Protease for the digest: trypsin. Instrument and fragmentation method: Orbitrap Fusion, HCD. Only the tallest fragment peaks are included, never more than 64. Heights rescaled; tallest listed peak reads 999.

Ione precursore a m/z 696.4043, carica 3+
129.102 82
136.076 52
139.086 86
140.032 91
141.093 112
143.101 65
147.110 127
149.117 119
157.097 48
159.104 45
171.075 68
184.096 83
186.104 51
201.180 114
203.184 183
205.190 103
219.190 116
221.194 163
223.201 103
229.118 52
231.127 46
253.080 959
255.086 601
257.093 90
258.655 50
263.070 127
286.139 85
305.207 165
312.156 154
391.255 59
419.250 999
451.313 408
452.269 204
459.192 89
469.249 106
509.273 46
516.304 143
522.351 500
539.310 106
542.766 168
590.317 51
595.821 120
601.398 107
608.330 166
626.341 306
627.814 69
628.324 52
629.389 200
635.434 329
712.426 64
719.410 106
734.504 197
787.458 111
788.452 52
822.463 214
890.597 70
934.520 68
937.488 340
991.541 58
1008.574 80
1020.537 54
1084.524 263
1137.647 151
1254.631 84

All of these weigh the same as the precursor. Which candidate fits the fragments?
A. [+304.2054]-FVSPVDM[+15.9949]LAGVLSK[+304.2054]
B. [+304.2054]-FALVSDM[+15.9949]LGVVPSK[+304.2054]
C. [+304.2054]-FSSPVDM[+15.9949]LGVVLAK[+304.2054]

It's C: [+304.2054]-FSSPVDM[+15.9949]LGVVLAK[+304.2054].

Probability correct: 0.99
Peaks accounted for:
internal-PVD	312.156
y1	451.313
internal-PVDM[+15.9949]	459.192
y2	522.351
b2	539.310
b3-H2O	608.330
b3	626.341
y3	635.434
y4	734.504
b5	822.463
y6	890.597
b6	937.488
b7	1084.524
b9	1254.631